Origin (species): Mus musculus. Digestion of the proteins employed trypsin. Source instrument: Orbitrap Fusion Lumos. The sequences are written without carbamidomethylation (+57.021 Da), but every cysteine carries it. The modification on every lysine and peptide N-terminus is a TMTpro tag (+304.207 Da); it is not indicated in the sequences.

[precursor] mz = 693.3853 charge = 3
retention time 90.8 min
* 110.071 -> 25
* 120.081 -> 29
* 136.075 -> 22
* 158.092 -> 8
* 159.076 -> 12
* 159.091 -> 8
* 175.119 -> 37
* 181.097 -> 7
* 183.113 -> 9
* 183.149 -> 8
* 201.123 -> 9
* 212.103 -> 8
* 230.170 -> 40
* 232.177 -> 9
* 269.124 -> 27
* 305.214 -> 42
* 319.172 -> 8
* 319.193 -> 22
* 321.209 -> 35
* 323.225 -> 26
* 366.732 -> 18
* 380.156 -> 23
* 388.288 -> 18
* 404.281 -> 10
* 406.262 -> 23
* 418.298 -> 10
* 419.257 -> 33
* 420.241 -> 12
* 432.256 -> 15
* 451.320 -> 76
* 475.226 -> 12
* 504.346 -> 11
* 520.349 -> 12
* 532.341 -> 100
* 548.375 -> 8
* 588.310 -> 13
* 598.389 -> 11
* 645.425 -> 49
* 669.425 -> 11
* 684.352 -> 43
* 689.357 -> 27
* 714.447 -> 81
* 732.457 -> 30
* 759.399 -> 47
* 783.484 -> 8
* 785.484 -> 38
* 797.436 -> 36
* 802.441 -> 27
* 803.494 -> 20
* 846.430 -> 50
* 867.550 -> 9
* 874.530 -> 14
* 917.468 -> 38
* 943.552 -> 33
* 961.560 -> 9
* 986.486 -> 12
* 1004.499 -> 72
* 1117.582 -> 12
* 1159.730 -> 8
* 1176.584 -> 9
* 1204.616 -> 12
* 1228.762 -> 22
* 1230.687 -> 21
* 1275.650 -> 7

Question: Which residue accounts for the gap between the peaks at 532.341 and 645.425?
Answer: The residue matching the gap of 113.084 is leucine or isoleucine (L/I), residue mass 113.084.

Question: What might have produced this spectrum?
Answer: NIISAASLSASPTELGSR (prob. 99%)

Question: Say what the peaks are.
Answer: 158.092 y1-NH3+, 159.076 int SA, 175.119 y1+, 183.113 int IS-H2O, 201.123 int IS, 305.214 intact tag, 319.172 y3+, 419.257 b1+, 432.256 y4+, 504.346 a2+, 532.341 b2+, 645.425 b3+, 714.447 b4-H2O+, 732.457 b4+, 759.399 y7+, 785.484 b5-H2O+, 803.494 b5+, 846.430 y8+, 874.530 b6+, 917.468 y9+, 943.552 b7-H2O+, 961.560 b7+, 986.486 y10-H2O+, 1004.499 y10+, 1117.582 y11+, 1204.616 y12+, 1275.650 y13+

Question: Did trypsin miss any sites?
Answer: None were missed.

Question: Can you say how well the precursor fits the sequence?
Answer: The m/z should be 693.3853 in theory, so the error is 0.0 ppm.

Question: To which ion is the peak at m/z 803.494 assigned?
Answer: m/z 803.494 = b5+; the first 5 residues (NIISA), charge 1+.

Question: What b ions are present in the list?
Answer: b1, b2, b3, b4, b5, b6 and b7.